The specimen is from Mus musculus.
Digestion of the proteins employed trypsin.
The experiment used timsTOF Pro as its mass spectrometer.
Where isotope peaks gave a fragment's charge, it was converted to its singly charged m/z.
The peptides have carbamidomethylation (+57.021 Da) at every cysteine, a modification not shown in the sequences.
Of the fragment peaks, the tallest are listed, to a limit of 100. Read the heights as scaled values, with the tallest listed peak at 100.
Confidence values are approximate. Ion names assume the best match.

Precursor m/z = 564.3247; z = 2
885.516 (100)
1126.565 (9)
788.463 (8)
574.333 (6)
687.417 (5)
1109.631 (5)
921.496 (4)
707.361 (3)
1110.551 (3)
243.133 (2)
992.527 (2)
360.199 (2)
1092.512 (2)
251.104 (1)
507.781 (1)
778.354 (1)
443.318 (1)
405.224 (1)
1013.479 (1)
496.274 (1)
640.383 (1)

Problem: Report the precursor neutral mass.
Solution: Computed: 1126.635 Da. Method: (m/z − 1.00728) × 2.

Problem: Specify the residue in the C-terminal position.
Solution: Arginine, R.

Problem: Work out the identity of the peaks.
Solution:
- 360.199: y3
- 574.333: y4
- 687.417: y5
- 788.463: y6
- 885.516: y7
- 507.781: y8^2
- 243.133: b2

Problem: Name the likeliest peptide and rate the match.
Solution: LEPTLK[hydroxyisobutyryl]NAR
Match confidence: good, 90%
Other contenders: n/a

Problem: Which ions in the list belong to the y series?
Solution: y3, y4, y5, y6, y7 and y8.

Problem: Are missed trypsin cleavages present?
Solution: Zero.

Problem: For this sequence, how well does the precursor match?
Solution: The calculated m/z is 564.3246, so the error is +0.2 ppm.